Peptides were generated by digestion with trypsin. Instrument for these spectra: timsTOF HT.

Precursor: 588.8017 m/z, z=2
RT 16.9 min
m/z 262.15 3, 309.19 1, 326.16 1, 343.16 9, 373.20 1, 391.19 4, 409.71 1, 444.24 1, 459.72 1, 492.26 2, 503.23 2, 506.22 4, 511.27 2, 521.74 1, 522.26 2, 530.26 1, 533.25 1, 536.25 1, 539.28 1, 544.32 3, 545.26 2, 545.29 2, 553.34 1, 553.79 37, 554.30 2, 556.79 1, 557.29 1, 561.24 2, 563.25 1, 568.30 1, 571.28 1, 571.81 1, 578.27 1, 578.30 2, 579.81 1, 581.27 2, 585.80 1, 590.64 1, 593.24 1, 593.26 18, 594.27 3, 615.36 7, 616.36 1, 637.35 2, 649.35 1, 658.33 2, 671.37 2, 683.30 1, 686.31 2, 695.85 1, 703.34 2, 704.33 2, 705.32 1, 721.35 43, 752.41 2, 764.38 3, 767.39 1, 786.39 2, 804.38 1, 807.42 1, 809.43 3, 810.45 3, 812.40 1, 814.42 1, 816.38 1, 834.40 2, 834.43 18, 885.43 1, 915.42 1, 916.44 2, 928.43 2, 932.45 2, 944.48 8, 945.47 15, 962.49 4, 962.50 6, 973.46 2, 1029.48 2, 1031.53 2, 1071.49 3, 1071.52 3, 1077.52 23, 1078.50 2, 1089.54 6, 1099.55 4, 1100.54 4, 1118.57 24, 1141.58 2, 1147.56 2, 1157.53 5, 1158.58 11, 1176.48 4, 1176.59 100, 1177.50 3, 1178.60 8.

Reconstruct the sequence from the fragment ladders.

Precursor m/z 588.8017 at 2+ works out to 1175.589 Da neutral mass.

Starting from water plus a proton (19.018), the y series reads from the C-terminus:
y2 262.15: +243.13 = a gap (could be D + K, or R + S, in either order)
y3 391.19: +129.04 = perhaps E
y4 506.22: +115.03 = D
y5 593.26: +87.04 = S
y6 721.35: +128.09 = K
y7 834.43: +113.08 = L/I
y8 962.49: +128.06 = Q
y9 1077.52: +115.03 = D
From the last y ion up to MH+: 99.08 = V

b series (read from the N-terminus; start 1.007, a proton):
b? 343.16: +342.15 = unidentified residues
b? 671.37: +328.21 = unidentified residues
b? 786.39: +115.02 = D
MH+ less water exceeds the last b ion by 372.20, corresponding to unidentified residues

Sequence with mass gaps: VDQLKSD{129.04}{243.13}. Any L could be I.

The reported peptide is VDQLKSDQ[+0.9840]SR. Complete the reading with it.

129.04 Da is Q[+0.9840], whose residues add up to 129.043.
243.13 Da is SR, whose residues add up to 243.133.
The peptide's calculated mass is 1175.578 Da.

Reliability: 99%
Annotation:
- 1176.59: precursor
- 721.35: y6
- 1077.52: y9
- 834.43: y7
- 593.26: y5
- 945.47: y8-17
- 343.16: b3
- 944.48: y8-18
- 391.19: y3
- 506.22: y4
- 962.49: y8
- 262.15: y2
- 786.39: b7
- 671.37: b6
- 704.33: y6-17
- 703.34: y6-18
- 530.26: y9-18^2